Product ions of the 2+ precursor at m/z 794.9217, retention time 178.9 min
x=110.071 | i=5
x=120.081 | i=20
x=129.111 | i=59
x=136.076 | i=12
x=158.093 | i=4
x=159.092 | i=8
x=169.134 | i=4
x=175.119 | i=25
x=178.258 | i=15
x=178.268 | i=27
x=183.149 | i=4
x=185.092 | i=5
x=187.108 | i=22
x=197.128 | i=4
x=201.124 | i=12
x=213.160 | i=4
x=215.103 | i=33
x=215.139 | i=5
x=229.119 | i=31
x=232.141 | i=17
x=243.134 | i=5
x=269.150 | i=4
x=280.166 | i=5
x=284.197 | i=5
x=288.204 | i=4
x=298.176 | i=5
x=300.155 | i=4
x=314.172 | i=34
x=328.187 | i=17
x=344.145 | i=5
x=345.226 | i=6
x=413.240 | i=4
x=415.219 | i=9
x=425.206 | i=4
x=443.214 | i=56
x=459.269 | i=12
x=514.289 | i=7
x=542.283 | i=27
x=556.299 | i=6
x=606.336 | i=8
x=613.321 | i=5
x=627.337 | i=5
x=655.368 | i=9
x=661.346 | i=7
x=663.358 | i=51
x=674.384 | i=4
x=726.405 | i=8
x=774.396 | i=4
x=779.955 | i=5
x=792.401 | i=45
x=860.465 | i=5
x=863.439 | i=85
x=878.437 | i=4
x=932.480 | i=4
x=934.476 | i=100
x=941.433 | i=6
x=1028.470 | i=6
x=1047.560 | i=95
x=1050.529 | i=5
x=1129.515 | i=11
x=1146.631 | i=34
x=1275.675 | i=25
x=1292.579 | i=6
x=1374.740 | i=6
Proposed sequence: DVVEVLAAEGFNIGR
Match probability: 0.99
Alternative assignments: n/a
Mods: none
Chemical formula: C70H113N19O23
Precursor mass error: +2.0 ppm
Explained intensity: 76%
Bond coverage: 13 of 14
Taxon: Rhizobium etli
Measured neutral mass: 1587.829 Da
Stretches of unproven order: D1-V2
Ions assigned:
mz,ion
934.476,y9
1047.560,y10
863.439,y8
443.214,b4
663.358,y6
792.401,y7
1146.631,y11
314.172,b3
215.103,b2
229.119,int VE
542.283,b5
175.119,y1
1275.675,y12
187.108,a2
120.081,imm F
328.187,int VVE
232.141,y2
201.124,int VE-CO
459.269,y4
655.368,b6
415.219,a4
606.336,y5
726.405,b7
514.289,a5
345.226,y3
1374.740,y13
284.197,int VLA
413.240,int EVLA
774.396,y7-H2O
425.206,b4-H2O
158.093,y1-NH3
213.160,int VL

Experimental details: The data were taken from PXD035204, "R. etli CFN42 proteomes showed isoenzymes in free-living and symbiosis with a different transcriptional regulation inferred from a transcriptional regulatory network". Sample from Rhizobium etli CFN 42. Conditions of this sample: strain: CFN42; material: free-living cells; setting: free-living culture; time: 6 h growth; medium: minimal medium with ammonium chloride and succinate. Digestion of the proteins employed trypsin. Fragmentation by HCD; spectra measured on LTQ.